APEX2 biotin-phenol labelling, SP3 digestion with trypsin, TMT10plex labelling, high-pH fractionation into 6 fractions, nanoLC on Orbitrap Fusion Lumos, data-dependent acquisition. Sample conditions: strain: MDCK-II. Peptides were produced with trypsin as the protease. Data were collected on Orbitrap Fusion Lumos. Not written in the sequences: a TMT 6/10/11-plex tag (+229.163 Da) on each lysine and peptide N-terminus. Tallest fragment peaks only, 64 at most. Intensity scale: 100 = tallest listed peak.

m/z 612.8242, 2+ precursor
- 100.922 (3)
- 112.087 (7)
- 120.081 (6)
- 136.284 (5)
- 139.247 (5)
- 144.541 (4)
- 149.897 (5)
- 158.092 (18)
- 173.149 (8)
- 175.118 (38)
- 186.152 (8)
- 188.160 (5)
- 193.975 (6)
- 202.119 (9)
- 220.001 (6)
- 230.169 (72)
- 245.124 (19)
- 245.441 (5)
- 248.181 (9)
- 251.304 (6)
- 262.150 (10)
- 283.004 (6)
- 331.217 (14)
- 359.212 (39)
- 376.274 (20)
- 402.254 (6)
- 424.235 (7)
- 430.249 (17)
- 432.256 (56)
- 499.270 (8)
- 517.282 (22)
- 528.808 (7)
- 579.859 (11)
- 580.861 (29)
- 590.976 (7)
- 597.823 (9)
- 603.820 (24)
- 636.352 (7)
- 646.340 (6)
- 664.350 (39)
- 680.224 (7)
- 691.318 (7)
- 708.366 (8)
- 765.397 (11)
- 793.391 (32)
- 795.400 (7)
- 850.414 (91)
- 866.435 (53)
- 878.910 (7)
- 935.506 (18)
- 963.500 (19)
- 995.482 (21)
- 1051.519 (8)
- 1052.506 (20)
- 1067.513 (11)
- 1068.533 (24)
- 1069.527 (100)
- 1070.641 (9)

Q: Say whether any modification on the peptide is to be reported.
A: Modifications to report: none.

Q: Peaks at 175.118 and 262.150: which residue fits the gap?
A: The spacing of 87.032 matches serine (S), whose residue mass is 87.032.

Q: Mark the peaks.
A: 175.118: y1; 262.150: y2; 432.256: y4; 708.366: y6; 795.400: y7; 866.435: y8; 359.212: b1; 430.249: b2; 517.282: b3; 664.350: b4; 793.391: b5; 850.414: b6; 963.500: b7; 158.092: y1-NH3; 245.124: y2-NH3; 499.270: b3-H2O; 646.340: b4-H2O; 331.217: a1; 402.254: a2; 636.352: a4; 765.397: a5; 935.506: a7; 603.820: precursor-H2O++; 112.087: immonium R-NH3; 120.081: immonium F; 230.169: whole tag

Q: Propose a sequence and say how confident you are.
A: EASFEGISR (99%)

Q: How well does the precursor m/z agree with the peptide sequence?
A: -0.9 ppm, based on a calculated m/z of 612.8247.

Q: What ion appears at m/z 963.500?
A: The ion at m/z 963.500 is b7, corresponding to the first 7 residues (EASFEGI), charge 1+.

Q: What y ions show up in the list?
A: y1, y2, y4, y6, y7 and y8.

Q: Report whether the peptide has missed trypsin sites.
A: Zero missed sites.